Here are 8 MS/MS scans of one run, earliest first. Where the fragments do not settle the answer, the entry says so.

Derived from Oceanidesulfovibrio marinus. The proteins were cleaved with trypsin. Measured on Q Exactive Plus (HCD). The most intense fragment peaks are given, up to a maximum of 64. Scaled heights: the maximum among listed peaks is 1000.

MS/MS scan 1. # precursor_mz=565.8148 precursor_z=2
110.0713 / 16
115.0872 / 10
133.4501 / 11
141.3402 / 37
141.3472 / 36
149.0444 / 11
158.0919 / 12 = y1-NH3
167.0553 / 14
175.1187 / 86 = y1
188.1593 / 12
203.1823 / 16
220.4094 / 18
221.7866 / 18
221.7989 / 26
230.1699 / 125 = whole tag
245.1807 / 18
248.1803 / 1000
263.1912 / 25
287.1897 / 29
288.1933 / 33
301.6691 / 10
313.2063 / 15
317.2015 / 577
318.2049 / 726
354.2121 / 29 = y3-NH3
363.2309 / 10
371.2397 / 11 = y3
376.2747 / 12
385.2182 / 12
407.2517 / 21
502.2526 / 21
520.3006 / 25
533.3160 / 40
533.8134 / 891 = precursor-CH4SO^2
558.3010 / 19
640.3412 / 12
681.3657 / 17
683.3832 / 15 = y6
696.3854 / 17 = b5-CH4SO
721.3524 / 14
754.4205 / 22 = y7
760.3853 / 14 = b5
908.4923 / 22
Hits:
#1 (tmt)-M(ox)APSQPVR, 0.90
Calculated monoisotopic mass: 1129.6117 Da; Error: +3.0 ppm; Bond coverage: 4 of 7; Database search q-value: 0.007

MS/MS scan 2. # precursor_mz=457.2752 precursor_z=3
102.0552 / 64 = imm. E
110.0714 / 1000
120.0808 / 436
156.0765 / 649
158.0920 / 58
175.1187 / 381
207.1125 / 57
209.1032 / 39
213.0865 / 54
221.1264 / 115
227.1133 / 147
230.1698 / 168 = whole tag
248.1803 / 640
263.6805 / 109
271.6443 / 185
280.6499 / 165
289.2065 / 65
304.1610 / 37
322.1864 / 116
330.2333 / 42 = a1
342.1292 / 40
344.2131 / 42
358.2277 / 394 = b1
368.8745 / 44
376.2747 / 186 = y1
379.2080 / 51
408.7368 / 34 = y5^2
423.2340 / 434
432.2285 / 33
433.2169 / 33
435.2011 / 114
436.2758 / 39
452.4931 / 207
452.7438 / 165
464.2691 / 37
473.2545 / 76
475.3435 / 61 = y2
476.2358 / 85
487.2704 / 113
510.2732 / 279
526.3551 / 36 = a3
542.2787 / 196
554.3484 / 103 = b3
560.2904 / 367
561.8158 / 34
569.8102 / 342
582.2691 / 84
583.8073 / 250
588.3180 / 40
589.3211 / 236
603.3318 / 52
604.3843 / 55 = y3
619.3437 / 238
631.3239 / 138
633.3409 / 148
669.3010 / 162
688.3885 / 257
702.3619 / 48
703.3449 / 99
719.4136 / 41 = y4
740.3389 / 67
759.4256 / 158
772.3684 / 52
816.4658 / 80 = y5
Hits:
#1 (tmt)-QPVPDEVK(tmt), 0.90
Calculated monoisotopic mass: 1368.8019 Da; Error: +1.4 ppm; Bond coverage: 6 of 7; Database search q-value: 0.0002
Probable co-eluting peptide: (tmt)-GGESAASFMER (3+), giving y1 175.1187, y2 304.1610, b2 344.2131, y3 435.2011, b3 473.2545, b4 560.2904, y4 582.2691, b5 631.3239, y5 669.3010, b6 702.3619, y6 740.3389

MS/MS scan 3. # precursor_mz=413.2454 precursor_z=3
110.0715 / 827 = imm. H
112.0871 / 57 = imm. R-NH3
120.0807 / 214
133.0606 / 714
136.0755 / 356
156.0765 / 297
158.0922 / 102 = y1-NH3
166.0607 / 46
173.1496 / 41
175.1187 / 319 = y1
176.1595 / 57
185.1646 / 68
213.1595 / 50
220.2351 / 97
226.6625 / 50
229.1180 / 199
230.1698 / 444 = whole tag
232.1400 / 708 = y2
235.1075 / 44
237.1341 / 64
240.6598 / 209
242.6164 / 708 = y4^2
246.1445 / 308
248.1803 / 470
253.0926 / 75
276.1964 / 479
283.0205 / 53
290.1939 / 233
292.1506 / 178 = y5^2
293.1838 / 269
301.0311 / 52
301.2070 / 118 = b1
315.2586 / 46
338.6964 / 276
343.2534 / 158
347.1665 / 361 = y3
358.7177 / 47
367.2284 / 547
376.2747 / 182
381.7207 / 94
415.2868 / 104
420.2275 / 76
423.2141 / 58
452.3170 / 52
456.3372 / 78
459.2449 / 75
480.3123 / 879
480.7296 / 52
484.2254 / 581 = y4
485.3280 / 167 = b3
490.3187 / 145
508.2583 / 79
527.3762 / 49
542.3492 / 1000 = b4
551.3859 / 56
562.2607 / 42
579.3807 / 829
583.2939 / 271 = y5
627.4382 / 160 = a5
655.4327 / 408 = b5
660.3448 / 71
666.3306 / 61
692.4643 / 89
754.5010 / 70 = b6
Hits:
#1 (tmt)-ALAGIVHDGR, 0.99
Calculated monoisotopic mass: 1236.7142 Da; Error: +0.2 ppm; Bond coverage: 8 of 9; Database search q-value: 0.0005

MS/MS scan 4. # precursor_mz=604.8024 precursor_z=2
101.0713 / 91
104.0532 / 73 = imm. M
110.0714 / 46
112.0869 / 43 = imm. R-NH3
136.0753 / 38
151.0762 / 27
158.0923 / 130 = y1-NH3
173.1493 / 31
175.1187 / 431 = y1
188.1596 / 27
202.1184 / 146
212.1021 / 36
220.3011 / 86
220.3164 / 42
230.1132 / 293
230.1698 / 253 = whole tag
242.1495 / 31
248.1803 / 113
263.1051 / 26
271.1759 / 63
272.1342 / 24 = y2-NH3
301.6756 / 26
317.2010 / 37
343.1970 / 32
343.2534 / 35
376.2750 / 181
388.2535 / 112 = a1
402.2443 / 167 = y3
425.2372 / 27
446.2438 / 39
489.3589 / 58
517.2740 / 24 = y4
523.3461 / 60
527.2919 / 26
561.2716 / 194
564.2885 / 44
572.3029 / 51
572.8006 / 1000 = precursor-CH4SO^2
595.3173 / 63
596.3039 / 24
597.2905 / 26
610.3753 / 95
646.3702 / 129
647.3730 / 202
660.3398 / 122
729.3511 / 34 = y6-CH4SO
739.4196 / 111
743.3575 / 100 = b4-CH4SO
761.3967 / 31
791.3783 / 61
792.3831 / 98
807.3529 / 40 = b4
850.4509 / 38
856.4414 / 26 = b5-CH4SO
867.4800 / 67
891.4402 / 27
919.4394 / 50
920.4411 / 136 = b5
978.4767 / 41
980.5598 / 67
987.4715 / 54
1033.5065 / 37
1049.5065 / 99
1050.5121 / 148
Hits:
#1 (tmt)-WM(ox)EDLNR, 0.98
Calculated monoisotopic mass: 1207.5858 Da; Error: +3.6 ppm; Bond coverage: 4 of 6; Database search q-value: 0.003

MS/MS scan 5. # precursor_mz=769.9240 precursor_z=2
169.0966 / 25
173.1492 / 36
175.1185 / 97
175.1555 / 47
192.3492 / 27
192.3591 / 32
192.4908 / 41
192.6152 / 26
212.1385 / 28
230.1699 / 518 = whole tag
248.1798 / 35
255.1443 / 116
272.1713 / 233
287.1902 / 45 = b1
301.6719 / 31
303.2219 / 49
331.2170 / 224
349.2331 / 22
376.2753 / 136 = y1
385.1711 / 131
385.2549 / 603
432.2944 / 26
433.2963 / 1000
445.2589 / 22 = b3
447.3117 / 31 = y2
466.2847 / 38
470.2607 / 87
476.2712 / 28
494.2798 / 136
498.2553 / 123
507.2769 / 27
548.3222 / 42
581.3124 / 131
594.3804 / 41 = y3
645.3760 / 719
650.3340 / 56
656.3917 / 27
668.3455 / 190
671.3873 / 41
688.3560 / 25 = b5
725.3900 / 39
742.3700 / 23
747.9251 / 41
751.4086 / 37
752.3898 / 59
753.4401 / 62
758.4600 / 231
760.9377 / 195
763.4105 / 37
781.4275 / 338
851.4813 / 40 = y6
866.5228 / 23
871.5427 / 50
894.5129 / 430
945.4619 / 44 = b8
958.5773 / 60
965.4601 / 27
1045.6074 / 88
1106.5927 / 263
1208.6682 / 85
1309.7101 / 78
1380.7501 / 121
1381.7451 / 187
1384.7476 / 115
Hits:
#1 (tmt)-GGTGWGAEFAK(tmt), 0.90
Calculated monoisotopic mass: 1537.8295 Da; Error: +2.6 ppm; Bond coverage: 6 of 10; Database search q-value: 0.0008
Probable co-eluting peptide: (tmt)-TYSSILPDGK(tmt) (2+), giving y2 433.2963, b2 494.2798, y3 548.3222, b3 581.3124, y4 645.3760, b4 668.3455, y5 758.4600, b5 781.4275, y6 871.5427, b6 894.5129, y7 958.5773, y8 1045.6074, b8 1106.5927, y9 1208.6682

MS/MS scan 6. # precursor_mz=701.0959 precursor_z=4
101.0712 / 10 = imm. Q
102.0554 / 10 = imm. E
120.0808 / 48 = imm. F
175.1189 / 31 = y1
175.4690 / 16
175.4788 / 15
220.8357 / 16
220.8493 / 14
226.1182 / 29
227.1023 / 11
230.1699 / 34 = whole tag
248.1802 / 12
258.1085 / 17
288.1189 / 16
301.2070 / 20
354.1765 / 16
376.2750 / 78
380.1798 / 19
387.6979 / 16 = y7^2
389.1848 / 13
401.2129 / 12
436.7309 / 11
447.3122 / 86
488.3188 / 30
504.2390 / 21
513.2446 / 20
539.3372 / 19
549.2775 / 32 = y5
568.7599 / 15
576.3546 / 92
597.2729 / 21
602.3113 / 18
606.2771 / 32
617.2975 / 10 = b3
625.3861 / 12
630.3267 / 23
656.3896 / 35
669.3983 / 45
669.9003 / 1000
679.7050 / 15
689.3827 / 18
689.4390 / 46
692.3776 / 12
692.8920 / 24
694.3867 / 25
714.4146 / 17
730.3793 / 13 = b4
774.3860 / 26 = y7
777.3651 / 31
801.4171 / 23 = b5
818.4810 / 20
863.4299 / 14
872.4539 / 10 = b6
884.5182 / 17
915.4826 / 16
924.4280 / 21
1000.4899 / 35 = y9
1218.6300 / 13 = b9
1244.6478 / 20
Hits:
#1 (tmt)-EEELAAQFAPQQTEPEPQPGGYR, 0.90
Calculated monoisotopic mass: 2800.3507 Da; Error: +1.4 ppm; Bond coverage: 9 of 22; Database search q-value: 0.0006
Probable co-eluting peptide: (tmt)-SPSEM(ox)FTEGAEIEAK(tmt) (3+), giving y1 376.2750, y2 447.3122, y3 576.3546, b4 630.3267, y4 689.4390, b5 777.3651, y5 818.4810, b6 924.4280

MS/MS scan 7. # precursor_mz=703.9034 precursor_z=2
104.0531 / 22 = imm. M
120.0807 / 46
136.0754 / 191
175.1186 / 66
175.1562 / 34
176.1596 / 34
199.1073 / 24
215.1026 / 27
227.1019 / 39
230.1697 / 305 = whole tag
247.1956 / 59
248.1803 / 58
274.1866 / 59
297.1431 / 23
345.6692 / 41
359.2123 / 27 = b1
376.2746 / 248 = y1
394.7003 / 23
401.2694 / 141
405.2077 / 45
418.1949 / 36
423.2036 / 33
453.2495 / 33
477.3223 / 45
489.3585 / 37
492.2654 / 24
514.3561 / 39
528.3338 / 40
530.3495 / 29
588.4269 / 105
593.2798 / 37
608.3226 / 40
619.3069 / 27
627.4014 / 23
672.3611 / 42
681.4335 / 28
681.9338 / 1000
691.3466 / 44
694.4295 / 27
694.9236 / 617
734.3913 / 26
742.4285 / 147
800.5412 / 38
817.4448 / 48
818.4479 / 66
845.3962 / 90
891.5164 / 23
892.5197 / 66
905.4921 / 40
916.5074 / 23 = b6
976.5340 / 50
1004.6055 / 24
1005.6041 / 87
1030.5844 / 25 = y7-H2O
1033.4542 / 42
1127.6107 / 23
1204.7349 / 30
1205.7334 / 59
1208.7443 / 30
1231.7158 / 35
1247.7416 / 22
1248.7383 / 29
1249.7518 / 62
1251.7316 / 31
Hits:
#1 (tmt)-EMLEIADK(tmt), 0.55

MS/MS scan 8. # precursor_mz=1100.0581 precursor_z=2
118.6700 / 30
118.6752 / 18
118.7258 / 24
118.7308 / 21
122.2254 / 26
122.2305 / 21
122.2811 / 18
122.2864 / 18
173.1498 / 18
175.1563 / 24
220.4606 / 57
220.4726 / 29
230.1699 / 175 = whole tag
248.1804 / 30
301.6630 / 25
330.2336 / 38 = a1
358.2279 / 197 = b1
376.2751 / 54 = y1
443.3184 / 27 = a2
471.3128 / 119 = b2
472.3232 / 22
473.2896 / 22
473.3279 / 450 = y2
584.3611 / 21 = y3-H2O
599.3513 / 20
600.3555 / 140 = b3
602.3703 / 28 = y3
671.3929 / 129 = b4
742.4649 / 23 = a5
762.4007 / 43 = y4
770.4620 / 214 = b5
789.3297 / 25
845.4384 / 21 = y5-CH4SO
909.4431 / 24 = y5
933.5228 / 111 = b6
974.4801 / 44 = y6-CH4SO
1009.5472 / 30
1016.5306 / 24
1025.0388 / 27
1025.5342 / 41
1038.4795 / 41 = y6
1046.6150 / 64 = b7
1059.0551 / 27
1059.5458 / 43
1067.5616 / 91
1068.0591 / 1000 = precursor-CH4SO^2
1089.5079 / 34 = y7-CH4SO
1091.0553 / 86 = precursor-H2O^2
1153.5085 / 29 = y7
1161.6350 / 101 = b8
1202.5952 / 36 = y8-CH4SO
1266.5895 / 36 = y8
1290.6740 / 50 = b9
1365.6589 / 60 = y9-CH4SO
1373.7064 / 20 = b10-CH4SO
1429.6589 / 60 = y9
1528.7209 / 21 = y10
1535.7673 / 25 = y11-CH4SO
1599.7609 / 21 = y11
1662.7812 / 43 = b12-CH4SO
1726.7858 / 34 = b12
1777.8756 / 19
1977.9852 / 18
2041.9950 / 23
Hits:
#1 (tmt)-QIEAVYLDEM(ox)C(cam)EPK(tmt), 0.99
Calculated monoisotopic mass: 2198.1005 Da; Error: +0.5 ppm; Bond coverage: 13 of 13; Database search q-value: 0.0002